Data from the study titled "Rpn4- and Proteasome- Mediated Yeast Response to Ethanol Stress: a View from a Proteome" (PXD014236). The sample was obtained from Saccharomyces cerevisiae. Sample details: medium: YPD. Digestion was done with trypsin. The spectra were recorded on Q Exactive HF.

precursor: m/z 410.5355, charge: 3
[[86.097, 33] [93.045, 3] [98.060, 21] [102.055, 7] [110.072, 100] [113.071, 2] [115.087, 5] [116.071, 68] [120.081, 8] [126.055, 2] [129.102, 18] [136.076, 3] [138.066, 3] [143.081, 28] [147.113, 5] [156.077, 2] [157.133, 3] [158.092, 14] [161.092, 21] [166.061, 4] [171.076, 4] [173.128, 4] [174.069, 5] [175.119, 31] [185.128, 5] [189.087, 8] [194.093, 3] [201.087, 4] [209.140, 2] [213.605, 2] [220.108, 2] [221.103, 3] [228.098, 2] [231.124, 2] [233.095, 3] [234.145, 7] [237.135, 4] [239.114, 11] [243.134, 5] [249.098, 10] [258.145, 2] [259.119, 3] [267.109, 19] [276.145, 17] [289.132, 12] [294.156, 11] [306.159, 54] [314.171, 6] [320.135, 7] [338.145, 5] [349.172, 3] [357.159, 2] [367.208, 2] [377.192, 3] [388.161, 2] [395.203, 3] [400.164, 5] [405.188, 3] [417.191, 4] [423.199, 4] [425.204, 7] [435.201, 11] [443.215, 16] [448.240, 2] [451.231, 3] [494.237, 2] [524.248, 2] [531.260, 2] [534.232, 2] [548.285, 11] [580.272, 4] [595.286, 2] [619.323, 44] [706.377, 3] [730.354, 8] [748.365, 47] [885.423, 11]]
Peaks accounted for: y1+ (175.12); y2+ (306.16); y3+ (435.20); y4+ (548.29); y5+ (619.32); y6+ (748.37); y7+ (885.42); y7++ (443.22); b2+ (189.09); y1-NH3+ (158.09); y2-NH3+ (289.13); y3-H2O+ (417.19); y4-NH3+ (531.26); y6-H2O+ (730.35); b2-H2O+ (171.08); b3-H2O+ (228.10); a2+ (161.09); internal AL-CO (157.13); internal AL (185.13); internal EA (201.09); internal VH-CO (209.14); internal VH (237.14); internal HE-CO (239.11); internal LE (243.13); internal HE-H2O (249.10); internal TGV (258.15); internal HE (267.11); internal GVH (294.16); internal EAL (314.17); internal HEA-H2O (320.14); internal HEA (338.15); internal TGVH (395.20); internal GVHE (423.20); internal HEAL (451.23); imm L/I (86.10); imm E (102.06); imm H (110.07)
Interpretation: STGVHEALEMR
Chance of being right: 99%
Modifications: none; Molecular formula: C50H84N16O18S; Error: -1.9 ppm; Matched intensity: 67%; Bonds covered: 8 of 10; Measured neutral mass: 1228.585 Da; Peptide ends: one end was not made by the enzyme; Stretches of unproven order: S1-T2, G3-V4